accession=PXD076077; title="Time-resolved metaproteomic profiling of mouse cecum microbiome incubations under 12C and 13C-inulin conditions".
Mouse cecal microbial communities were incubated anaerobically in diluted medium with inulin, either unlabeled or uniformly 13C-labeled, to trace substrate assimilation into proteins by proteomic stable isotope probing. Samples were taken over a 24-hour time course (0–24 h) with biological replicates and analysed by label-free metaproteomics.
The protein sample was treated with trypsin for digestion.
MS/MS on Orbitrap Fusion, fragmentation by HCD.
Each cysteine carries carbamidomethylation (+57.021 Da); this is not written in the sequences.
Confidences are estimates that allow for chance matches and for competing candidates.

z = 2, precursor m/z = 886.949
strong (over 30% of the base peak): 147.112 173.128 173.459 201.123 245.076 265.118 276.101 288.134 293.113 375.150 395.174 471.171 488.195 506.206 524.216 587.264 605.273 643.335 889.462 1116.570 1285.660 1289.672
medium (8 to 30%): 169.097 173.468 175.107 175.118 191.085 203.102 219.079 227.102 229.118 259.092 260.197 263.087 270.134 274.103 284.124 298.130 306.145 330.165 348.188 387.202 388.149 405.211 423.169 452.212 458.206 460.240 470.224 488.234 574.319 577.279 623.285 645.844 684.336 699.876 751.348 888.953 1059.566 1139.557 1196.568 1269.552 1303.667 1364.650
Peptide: TTGDLPEEDKLNEALK
Match confidence: 90%
Molecular formula: C75H125N19O30; Bonds covered: 7 of 15; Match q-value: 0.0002
Fragment matches: y1 at 147.112; y2 at 260.197; y5 at 574.319; y9 at 1059.566; y11 at 1285.660; y11^2 at 643.335; y12^2 at 699.876; b2 at 203.102; b4 at 375.150; b5 at 488.234; b5-H2O at 470.224; a2 at 175.107; a5 at 460.240; internal-TGD at 274.103; internal-PEED at 471.171